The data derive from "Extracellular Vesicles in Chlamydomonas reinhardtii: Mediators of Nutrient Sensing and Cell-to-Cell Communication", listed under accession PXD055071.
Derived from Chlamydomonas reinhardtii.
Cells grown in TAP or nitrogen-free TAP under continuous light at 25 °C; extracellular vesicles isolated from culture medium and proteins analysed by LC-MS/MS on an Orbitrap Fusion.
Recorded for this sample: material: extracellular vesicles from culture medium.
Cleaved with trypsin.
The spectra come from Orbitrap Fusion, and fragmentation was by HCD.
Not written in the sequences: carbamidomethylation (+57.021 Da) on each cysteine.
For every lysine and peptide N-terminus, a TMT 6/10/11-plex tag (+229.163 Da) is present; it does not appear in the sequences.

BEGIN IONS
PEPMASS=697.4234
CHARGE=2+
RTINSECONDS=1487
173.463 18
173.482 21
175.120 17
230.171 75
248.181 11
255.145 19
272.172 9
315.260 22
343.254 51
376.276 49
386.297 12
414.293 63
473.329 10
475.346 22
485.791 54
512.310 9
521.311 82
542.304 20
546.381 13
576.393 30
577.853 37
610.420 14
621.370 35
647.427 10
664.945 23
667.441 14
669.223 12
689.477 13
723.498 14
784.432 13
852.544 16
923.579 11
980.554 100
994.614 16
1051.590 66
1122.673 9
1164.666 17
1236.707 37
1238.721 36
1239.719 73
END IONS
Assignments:
  175.12 y1+ +R
  272.17 y2+ +P
  542.30 y5+ +AAQ
  784.43 y7+ +LE
  980.55 y9+ +PV
  1051.59 y10+ +A
  343.25 b1+ +L
  414.29 b2+ +A
  610.42 b4+ +PV
  723.50 b5+ +L
  852.54 b6+ +E
  923.58 b7+ +A
  994.61 b8+ +A
  1122.67 b9+ +Q
  255.15 y2-NH3+
  315.26 a1+
  386.30 a2+
  230.17 tag ion
Call: LAPVLEAAQPR (confidence 99%)
Mods: only the fixed ones; Chemical formula: C60[13C]4H109N16[15N]O17; Monoisotopic mass: 1392.8292 Da; Error: +2.2 ppm; Bonds covered: 9 of 10; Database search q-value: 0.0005; Protein match: SCP2 domain-containing protein (CHLRE_14g633550v5, A8IUL9); Organism: Chlamydomonas reinhardtii; Order not shown by the fragments: P3-V4